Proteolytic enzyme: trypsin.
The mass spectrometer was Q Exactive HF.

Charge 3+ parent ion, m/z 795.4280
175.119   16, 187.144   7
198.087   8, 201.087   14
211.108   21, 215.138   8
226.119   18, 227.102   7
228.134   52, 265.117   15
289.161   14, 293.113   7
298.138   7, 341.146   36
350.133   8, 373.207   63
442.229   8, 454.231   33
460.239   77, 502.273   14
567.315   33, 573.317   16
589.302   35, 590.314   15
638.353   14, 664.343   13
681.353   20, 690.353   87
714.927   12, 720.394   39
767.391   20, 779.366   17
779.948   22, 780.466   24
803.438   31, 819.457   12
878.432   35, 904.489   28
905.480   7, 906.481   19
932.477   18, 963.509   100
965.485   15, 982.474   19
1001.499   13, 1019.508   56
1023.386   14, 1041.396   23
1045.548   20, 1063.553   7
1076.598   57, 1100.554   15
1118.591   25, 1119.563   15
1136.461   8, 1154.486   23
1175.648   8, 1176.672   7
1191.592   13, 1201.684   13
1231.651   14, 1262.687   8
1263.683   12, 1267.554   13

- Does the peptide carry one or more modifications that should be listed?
  No, none to report.

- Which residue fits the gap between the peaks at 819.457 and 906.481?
  Gap 87.024: serine (S), residue mass 87.032.

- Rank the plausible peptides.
  VQPQDLIAEQSVLGSVFISPEK, 99%

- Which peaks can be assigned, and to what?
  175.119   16 unassigned, 187.144   7 unassigned
198.087   8 unassigned, 201.087   14 unassigned
211.108   21 b2-NH3, 215.138   8 unassigned
226.119   18 unassigned, 227.102   7 unassigned
228.134   52 b2, 265.117   15 unassigned
289.161   14 unassigned, 293.113   7 unassigned
298.138   7 unassigned, 341.146   36 int. PQD
350.133   8 unassigned, 373.207   63 y3
442.229   8 y4-H2O, 454.231   33 unassigned
460.239   77 y4, 502.273   14 unassigned
567.315   33 int. PQDLI, 573.317   16 y5
589.302   35 unassigned, 590.314   15 unassigned
638.353   14 unassigned, 664.343   13 b6-NH3
681.353   20 b6, 690.353   87 unassigned
714.927   12 unassigned, 720.394   39 y6
767.391   20 unassigned, 779.366   17 unassigned
779.948   22 unassigned, 780.466   24 unassigned
803.438   31 unassigned, 819.457   12 y7
878.432   35 unassigned, 904.489   28 unassigned
905.480   7 unassigned, 906.481   19 y8
932.477   18 unassigned, 963.509   100 y9
965.485   15 unassigned, 982.474   19 unassigned
1001.499   13 unassigned, 1019.508   56 unassigned
1023.386   14 unassigned, 1041.396   23 unassigned
1045.548   20 unassigned, 1063.553   7 unassigned
1076.598   57 y10, 1100.554   15 unassigned
1118.591   25 unassigned, 1119.563   15 unassigned
1136.461   8 unassigned, 1154.486   23 unassigned
1175.648   8 y11, 1176.672   7 unassigned
1191.592   13 b11-H2O, 1201.684   13 unassigned
1231.651   14 unassigned, 1262.687   8 y12
1263.683   12 y12 isotope, 1267.554   13 unassigned

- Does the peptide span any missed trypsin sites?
  It has none.

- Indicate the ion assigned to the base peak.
  At m/z 963.509: y9, corresponding to the last 9 residues (GSVFISPEK), charge 1+.